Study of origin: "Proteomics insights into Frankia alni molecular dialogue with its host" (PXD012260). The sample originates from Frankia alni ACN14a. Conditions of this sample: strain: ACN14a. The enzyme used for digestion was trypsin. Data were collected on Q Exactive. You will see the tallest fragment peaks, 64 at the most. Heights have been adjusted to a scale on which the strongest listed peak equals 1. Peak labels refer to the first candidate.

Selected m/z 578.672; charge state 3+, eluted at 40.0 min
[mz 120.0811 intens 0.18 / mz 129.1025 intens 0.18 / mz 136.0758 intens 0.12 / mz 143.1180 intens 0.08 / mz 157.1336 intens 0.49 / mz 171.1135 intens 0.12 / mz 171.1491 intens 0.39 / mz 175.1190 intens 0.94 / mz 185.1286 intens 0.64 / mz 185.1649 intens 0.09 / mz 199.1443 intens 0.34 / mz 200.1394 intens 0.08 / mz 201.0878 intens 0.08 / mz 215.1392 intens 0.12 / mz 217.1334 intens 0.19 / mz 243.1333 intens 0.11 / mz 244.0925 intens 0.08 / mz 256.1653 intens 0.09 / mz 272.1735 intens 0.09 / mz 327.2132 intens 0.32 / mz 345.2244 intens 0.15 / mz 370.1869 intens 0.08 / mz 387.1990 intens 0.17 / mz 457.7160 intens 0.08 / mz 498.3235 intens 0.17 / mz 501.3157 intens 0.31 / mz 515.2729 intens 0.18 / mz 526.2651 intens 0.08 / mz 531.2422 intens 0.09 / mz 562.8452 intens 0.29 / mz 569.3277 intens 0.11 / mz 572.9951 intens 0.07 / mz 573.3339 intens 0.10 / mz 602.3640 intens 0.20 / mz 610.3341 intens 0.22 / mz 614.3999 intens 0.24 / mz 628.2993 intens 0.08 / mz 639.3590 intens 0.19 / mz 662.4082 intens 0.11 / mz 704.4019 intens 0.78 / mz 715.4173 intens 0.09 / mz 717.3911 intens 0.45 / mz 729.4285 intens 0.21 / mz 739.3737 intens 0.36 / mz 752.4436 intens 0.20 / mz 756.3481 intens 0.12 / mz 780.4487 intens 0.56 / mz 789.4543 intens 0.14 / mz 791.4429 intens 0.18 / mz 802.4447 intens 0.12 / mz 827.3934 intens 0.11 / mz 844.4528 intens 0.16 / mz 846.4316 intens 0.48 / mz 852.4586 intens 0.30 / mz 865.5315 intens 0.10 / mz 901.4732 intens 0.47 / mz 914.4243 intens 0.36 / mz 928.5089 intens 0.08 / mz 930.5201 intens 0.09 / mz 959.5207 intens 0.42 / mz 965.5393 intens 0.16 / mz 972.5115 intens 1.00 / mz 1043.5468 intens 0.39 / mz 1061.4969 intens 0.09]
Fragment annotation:
- y1+ +R, 175.1190
- y3+ +PD, 387.1990
- y8++, 498.3235
- y9++ +E, 562.8452
- y12++ +PAD, 704.4019
- b2+ +LG, 171.1135
- b3+ +R, 327.2132
- b6+ +PAD, 610.3341
- b7+ +E, 739.3737
- b7++, 370.1869
- b8+ +I, 852.4586
- b9+ +I, 965.5393
- b14++, 780.4487
- y4-NH3+, 526.2651
- y5-NH3+, 639.3590
- y6-NH3+, 752.4436
- y7-NH3+, 865.5315
- y14-NH3++, 802.4447
- a2+, 143.1180
- parent-NH3+++, 572.9951
- parent-NH3+++ isotope, 573.3339
Candidate: LGRPADEIIILRPDR (very strong, 99%)
PTMs: none | Elemental formula: C76H132N24O22 | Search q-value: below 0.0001 | Protein: 3-(3-hydroxy-phenyl)propionate hydroxylase, FAD/NAD(P)-binding (FRAAL3395, Q0RKB9) | Protein's organism: Frankia alni | Observed mass: 1732.994 Da | Residues whose order the peaks leave open: L1-G2, P4-D6, I10-R12, P13-D14